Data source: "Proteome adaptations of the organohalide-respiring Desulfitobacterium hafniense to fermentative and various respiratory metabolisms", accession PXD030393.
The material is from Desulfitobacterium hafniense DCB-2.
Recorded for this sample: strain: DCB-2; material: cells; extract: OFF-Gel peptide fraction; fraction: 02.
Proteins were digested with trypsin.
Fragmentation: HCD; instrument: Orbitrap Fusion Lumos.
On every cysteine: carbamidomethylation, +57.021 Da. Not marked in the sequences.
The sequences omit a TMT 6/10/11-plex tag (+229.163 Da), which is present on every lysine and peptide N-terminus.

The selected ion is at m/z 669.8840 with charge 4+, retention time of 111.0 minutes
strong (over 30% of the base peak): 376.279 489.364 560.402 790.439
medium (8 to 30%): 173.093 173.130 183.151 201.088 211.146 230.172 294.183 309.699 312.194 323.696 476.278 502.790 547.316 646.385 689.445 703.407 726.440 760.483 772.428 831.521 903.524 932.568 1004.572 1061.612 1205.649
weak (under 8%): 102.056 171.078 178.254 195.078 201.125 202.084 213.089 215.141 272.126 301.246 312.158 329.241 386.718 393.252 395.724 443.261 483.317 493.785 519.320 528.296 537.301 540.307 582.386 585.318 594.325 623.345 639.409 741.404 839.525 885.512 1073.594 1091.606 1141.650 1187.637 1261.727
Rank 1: VM[Oxidation]AVGSLTSNPITVETAAEALK
Conf.: very high, 99%
Also possible: none close
Modifications: oxidation on M2
Molecular formula: C111[13C]8H204N26[15N]2O38S
Monoisotopic mass: 2675.4821 Da
Precursor mass error: +9.2 ppm
Intensity explained: 86%
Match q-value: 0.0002
Residues whose order the peaks leave open: P11-I12, T13-V14
Annotated peaks:
102.056  imm. E
173.093  internal TA
173.130  internal SL-CO
183.151  internal PI-CO
201.088  internal AE
201.125  internal SL
202.084  internal SN
211.146  internal PI
215.141  internal LT
230.172  tag ion
272.126  internal AAE
294.183  internal PIT-H2O
301.246  a1
312.194  internal PIT
329.241  b1
376.279  y1
476.278  b2
483.317  b3-CH4SO
489.364  y2
519.320  a3
540.307  internal PITVE
547.316  b3
560.402  y3
582.386  b4-CH4SO
639.409  b5-CH4SO
646.385  b4
689.445  y4
703.407  b5
726.440  b6-CH4SO
760.483  y5
772.428  b6-H2O
790.439  b6
831.521  y6
839.525  b7-CH4SO
885.512  b7-H2O
903.524  b7
932.568  y7
1004.572  b8
1061.612  y8
1073.594  b9-H2O
1091.606  b9
1141.650  b10-CH4SO
1187.637  b10-H2O
1205.649  b10
1261.727  y10